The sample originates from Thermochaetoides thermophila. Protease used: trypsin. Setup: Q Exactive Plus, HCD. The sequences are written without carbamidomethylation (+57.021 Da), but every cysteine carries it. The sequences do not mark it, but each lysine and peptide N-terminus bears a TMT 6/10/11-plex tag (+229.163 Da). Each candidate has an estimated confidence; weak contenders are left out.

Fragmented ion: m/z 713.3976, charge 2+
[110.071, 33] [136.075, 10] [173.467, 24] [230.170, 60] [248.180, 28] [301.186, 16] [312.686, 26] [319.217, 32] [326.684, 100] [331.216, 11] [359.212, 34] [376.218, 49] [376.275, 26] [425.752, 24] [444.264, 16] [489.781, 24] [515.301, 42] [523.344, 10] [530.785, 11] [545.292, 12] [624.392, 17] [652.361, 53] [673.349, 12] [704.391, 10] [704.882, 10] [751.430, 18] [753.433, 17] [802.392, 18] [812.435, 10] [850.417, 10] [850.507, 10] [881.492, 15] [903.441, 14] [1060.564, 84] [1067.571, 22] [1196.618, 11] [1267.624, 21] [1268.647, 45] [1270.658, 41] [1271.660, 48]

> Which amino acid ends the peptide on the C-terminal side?
K (lysine).

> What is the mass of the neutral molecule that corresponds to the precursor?
1424.781 Da, which is the difference m/z − 1.00728 multiplied by 2.

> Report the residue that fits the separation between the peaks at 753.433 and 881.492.
The step is 128.059; glutamine (Q) has residue mass 128.059 and matches it.

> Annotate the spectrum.
y1 = 376.275, y2 = 523.344, y3 = 624.392, y4 = 753.433, y5 = 881.492, y6 = 1067.571, b1 = 359.212, b2 = 545.292, b3 = 673.349, b4 = 802.392, b5 = 903.441, a1 = 331.216, p-H2O++ = 704.391, p-NH3++ = 704.882, tag ion = 230.170

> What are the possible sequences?
EWQETFK, 90%

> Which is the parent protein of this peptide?
mitogen-activated protein kinase (CTHT_0016570, G0S2A7, Chaetomium thermophilum), residues 238 to 244.

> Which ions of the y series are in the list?
y1, y2, y3, y4, y5 and y6.

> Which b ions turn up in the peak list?
b1, b2, b3, b4 and b5.

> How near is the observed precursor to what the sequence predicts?
The mass error is +7.1 ppm, as the calculated m/z is 713.3926.